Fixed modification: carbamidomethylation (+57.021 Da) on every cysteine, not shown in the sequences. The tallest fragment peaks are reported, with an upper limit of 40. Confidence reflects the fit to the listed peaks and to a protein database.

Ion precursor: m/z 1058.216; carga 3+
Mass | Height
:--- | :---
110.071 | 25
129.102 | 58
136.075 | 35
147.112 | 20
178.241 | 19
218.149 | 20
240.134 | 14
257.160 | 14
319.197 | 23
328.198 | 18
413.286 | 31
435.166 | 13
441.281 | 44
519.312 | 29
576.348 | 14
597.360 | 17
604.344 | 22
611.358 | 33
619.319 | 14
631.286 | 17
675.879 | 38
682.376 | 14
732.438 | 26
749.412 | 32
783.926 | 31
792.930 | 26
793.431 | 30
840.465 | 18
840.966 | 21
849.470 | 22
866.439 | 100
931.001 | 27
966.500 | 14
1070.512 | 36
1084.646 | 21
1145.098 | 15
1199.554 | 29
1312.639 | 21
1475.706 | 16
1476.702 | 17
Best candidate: KGAAIYKPAALHEFSLYLEGEW[Oxidation]YSLTAK, good, 90%
Modified residues: oxidation on W22
Bond coverage: 20 of 27
Precursor neutral mass: 3171.626 Da
Matched peaks:
110.071	immonium H
129.102	y1-H2O
136.075	immonium Y
147.112	y1
218.149	y2
240.134	b3-NH3
257.160	b3
319.197	y3
328.198	b4
413.286	a5
441.281	b5
519.312	y5
576.348	a6
604.344	b6
611.358	b12^2
619.319	internal-PAALHE
675.879	b13^2
682.376	y6
732.438	b7
749.412	b14^2
783.926	b15-H2O^2
792.930	b15^2
793.431	b15^2 isotope
840.465	b16-H2O^2
840.966	b16-NH3^2
849.470	b16^2
866.439	y7-H2O
931.001	b17^2
1070.512	y9
1084.646	b11
1145.098	b21^2
1199.554	y10
1312.639	y11
1475.706	y12
1476.702	y12 isotope

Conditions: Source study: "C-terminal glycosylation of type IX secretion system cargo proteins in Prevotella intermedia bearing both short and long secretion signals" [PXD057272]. The sample was obtained from Prevotella intermedia ATCC 25611 = DSM 20706. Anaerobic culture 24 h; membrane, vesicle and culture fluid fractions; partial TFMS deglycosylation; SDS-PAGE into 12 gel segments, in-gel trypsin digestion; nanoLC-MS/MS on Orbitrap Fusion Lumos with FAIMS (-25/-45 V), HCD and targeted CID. Conditions of this sample: strain: ATCC 25611; medium: brain-heart infusion and tryptic soy broth with hemin, vitamin K and cysteine; time: 24 h growth. Proteolysis was carried out with trypsin. Measurements were performed with Orbitrap Fusion Lumos as the instrument.